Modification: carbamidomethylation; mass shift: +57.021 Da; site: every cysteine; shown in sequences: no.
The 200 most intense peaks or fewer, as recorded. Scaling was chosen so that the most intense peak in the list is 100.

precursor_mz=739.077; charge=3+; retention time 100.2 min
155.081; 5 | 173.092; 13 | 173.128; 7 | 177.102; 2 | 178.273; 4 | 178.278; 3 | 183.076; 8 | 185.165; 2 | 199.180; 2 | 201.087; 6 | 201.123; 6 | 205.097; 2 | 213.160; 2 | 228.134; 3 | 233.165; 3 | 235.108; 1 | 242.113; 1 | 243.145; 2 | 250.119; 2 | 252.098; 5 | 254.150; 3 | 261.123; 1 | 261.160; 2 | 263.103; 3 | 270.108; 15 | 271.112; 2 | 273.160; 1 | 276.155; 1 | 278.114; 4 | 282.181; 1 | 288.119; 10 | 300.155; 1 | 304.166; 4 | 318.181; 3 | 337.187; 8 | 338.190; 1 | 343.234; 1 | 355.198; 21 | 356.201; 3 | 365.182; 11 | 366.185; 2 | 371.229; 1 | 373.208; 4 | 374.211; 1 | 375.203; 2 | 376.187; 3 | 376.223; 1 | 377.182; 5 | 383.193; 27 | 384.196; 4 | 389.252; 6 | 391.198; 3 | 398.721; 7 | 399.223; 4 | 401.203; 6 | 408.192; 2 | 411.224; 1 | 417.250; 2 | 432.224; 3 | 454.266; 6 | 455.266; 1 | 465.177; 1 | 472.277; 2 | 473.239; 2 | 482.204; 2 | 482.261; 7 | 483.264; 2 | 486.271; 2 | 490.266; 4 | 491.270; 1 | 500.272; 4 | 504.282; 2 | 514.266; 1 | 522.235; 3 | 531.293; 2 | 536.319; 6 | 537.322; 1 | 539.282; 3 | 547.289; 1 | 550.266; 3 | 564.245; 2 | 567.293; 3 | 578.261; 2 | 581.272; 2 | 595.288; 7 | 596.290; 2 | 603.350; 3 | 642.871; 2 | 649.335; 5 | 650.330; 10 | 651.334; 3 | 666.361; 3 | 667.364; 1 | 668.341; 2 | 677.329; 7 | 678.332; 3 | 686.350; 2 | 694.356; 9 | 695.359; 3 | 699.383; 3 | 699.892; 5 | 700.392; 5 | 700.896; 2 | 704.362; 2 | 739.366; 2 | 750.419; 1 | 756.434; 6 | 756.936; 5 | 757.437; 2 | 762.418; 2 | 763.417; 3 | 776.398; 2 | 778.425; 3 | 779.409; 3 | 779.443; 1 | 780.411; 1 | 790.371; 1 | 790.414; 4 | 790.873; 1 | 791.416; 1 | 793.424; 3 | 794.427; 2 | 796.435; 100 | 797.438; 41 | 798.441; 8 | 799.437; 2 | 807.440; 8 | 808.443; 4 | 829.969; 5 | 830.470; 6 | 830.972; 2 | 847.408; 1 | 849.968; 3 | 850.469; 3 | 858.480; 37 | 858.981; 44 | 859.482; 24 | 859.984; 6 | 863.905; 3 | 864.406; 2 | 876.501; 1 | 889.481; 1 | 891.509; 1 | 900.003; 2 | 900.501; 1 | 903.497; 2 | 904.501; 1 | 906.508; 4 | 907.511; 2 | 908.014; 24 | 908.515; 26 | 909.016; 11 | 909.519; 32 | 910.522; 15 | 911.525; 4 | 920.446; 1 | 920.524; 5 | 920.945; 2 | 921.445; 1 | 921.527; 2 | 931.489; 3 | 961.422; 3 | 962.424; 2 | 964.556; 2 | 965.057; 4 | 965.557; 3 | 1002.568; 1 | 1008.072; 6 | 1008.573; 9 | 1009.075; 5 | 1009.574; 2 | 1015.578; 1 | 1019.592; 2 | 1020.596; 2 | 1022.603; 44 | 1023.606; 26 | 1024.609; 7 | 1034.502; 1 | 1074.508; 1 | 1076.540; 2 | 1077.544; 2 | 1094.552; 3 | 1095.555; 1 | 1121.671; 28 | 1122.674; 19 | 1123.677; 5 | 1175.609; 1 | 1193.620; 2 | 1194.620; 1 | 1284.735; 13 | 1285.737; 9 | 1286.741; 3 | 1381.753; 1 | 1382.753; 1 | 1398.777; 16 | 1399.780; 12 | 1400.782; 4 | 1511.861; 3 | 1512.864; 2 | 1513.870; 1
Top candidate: EASLVGFINYVLIPYFNKK (99%)
Modified residues: none | Molecular formula: C108H163N23O27 | Share of listed intensity explained: 78% | Organism: Saccharomyces cerevisiae | Measured neutral mass: 2214.209 Da | Order not shown by the fragments: E1-A2, N17-K19
Ion assignments: a2+ (173.092) | int. SL-CO (173.128) | int. GF-CO (177.102) | b2-H2O+ (183.076) | int. LV-CO (185.165) | b2+ (201.087) | int. SL (201.123) | int. GF (205.097) | int. LV (213.160) | int. IN (228.134) | int. FI-CO (233.165) | int. NK (243.145) | int. NY-CO (250.119) | int. PY (261.123) | int. FI (261.160) | b3-H2O+ (270.108) | b3-H2O+ isotope (271.112) | int. NY (278.114) | b3+ (288.119) | int. VGF (304.166) | int. GFI (318.181) | int. ASLV (371.229) | a4+ (373.208) | a4+ isotope (374.211) | int. FIN (375.203) | int. YVL (376.223) | int. NYV (377.182) | b4-H2O+ (383.193) | b4-H2O+ isotope (384.196) | y3+ (389.252) | int. INY (391.198) | y6++ (398.721) | y6++ isotope (399.223) | b4+ (401.203) | int. PYF (408.192) | int. LVGF (417.250) | int. GFIN (432.224) | a5+ (472.277) | b5-H2O+ (482.261) | b5-H2O+ isotope (483.264) | int. INYV (490.266) | int. INYV isotope (491.270) | b5+ (500.272) | int. PYFN (522.235) | y4+ (536.319) | y4+ isotope (537.322) | b6-H2O+ (539.282) | y10++ (642.871) | int. PYFNK (650.330) | int. PYFNK isotope (651.334) | b7-H2O+ (686.350) | y5+ (699.383) | y11++ (699.892) | y11++ isotope (700.392) | y11++ 2nd isotope (700.896) | b7+ (704.362) | y12++ (756.434) | y12++ isotope (756.936) | y12++ 2nd isotope (757.437) | y6-NH3+ (779.409) | y6-NH3+ isotope (780.411) | y6+ (796.435) | y6+ isotope (797.438) | y6+ 2nd isotope (798.441) | y6+ 3rd isotope (799.437) | y13++ (829.969) | y13++ isotope (830.470) | y13++ 2nd isotope (830.972) | y14-NH3++ (849.968) | y14-NH3++ isotope (850.469) | y14++ (858.480) | y14++ isotope (858.981) | y14++ 2nd isotope (859.482) | y14++ 3rd isotope (859.984) | a9+ (903.497) | a9+ isotope (904.501) | y15++ (908.014) | y15++ isotope (908.515) | y15++ 2nd isotope (909.016) | y7+ (909.519) | y7+ isotope (910.522) | y7+ 2nd isotope (911.525) | b9+ (931.489) | y16++ (964.556) | y16++ isotope (965.057) | y16++ 2nd isotope (965.557) | y17++ (1008.072) | y17++ isotope (1008.573) | y17++ 2nd isotope (1009.075) | y17++ 3rd isotope (1009.574) | y8+ (1022.603) | y8+ isotope (1023.606) | y8+ 2nd isotope (1024.609) | b10-H2O+ (1076.540) | b10-H2O+ isotope (1077.544) | b10+ (1094.552) | b10+ isotope (1095.555) | y9+ (1121.671) | y9+ isotope (1122.674) | y9+ 2nd isotope (1123.677) | b11-H2O+ (1175.609) | b11+ (1193.620) | b11+ isotope (1194.620) | y10+ (1284.735) | y10+ isotope (1285.737) | y10+ 2nd isotope (1286.741) | y11-NH3+ (1381.753) | y11-NH3+ isotope (1382.753) | y11+ (1398.777) | y11+ isotope (1399.780) | y11+ 2nd isotope (1400.782) | y12+ (1511.861) | y12+ isotope (1512.864) | y12+ 2nd isotope (1513.870)

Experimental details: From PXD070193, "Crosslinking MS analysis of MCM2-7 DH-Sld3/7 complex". Species: Saccharomyces cerevisiae. enzyme=trypsin. The spectra were recorded on Orbitrap Fusion Lumos.